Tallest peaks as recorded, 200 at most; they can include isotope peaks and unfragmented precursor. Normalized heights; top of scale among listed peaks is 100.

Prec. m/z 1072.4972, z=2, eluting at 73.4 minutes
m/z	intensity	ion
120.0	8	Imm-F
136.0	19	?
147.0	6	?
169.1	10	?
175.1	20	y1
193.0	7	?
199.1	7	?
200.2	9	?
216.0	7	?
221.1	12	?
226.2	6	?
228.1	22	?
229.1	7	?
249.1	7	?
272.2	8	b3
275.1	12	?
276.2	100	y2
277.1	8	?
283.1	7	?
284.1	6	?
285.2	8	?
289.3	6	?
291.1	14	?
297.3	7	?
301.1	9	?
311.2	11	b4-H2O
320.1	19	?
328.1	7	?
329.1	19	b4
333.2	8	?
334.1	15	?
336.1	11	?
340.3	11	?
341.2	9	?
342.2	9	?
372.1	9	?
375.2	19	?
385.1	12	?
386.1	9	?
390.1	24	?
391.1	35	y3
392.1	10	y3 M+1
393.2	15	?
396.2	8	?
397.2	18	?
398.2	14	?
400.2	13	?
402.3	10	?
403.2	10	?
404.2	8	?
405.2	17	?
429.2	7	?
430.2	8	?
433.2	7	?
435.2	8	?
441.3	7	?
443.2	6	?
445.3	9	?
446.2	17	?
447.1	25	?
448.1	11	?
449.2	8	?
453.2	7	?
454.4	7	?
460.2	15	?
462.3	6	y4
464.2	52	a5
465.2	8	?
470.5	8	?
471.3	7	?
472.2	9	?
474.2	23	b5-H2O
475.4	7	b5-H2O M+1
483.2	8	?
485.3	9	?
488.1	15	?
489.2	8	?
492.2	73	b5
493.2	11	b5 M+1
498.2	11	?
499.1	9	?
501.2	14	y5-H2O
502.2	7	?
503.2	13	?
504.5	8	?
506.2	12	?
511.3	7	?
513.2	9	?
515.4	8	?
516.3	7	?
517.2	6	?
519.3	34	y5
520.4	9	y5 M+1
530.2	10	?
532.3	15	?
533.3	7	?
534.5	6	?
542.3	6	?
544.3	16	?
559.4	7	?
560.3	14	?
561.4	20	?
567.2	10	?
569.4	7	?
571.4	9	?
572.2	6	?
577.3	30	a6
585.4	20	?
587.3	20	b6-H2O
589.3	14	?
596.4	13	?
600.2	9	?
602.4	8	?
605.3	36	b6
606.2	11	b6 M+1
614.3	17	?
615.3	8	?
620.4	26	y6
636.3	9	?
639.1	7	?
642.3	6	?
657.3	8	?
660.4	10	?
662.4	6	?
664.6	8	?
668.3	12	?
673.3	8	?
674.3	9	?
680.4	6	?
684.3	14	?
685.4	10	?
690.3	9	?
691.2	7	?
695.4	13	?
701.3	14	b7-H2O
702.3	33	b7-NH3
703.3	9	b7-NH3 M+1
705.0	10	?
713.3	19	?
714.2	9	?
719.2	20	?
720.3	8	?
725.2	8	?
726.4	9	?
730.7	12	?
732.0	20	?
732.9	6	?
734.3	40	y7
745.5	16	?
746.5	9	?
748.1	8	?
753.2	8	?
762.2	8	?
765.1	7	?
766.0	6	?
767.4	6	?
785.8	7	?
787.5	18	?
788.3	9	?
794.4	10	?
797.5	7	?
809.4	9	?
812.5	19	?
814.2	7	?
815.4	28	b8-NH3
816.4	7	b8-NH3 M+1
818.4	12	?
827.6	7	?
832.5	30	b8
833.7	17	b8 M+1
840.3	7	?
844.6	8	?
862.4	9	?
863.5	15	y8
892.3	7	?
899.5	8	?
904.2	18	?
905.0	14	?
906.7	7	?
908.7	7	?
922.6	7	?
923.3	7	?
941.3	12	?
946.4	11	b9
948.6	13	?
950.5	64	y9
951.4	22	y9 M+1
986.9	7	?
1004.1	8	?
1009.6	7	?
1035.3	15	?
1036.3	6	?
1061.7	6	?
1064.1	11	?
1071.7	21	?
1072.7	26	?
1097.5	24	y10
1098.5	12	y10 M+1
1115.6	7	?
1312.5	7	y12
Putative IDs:
  GDVGYININTFSENTGADTR, almost certain, 99%
Modified residues: none
Formula: C90H138N26O35
Theoretical neutral mass: 2142.9818 Da
Mass error: -0.9 ppm
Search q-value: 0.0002

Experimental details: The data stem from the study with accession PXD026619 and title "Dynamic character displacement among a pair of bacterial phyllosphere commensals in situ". Organisms in this study: Rhizobium sp. Leaf68 and Sphingomonas sp. Leaf257. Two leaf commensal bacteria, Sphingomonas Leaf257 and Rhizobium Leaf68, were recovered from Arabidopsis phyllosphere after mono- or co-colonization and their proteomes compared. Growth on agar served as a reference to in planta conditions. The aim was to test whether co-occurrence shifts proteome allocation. Cleavage enzyme: trypsin. Spectra were recorded on Orbitrap Fusion using HCD fragmentation. Expect fragment mass errors of up to 0.5 m/z.